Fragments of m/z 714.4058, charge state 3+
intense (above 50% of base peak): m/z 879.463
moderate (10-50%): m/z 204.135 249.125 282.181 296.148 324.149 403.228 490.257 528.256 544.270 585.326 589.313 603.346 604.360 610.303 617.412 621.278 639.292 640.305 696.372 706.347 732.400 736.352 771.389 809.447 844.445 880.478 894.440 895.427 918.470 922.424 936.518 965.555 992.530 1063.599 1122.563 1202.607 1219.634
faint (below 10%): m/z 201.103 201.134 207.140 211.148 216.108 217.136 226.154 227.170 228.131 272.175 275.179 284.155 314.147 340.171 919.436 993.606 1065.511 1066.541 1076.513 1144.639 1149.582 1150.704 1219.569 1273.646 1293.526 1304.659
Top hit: VAVPLATAGGQIAIFELSQAGK 0.90
Mods: none; Elemental formula: C97H161N25O29; Monoisotopic mass: 2140.1892 Da; Matched intensity: 41%; Backbone bonds with an ion: 10 of 21; Neutral mass: 2140.196 Da; Stretches of unproven order: V1-V3, P4-Q11, Q19-A20, G21-K22
Assigned peaks: [(204.135, "y2"), (403.228, "y4"), (490.257, "y5"), (603.346, "y6"), (732.400, "y7"), (879.463, "y8"), (992.530, "y9"), (1063.599, "y10"), (936.518, "y19^2"), (965.555, "b11"), (585.326, "y6-H2O"), (282.181, "int PLA"), (314.147, "int AGGQ")]

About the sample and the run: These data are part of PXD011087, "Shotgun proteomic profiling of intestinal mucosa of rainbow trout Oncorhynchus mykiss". Source species: Oncorhynchus mykiss. Experimental condition: material: posterior intestinal mucosa; treatment: mock exposure (sterile tryptic soya broth); time: 3 days post exposure; extract: FASP tryptic digest. The digestion used trypsin. Mass spectrometer used: TripleTOF 5600.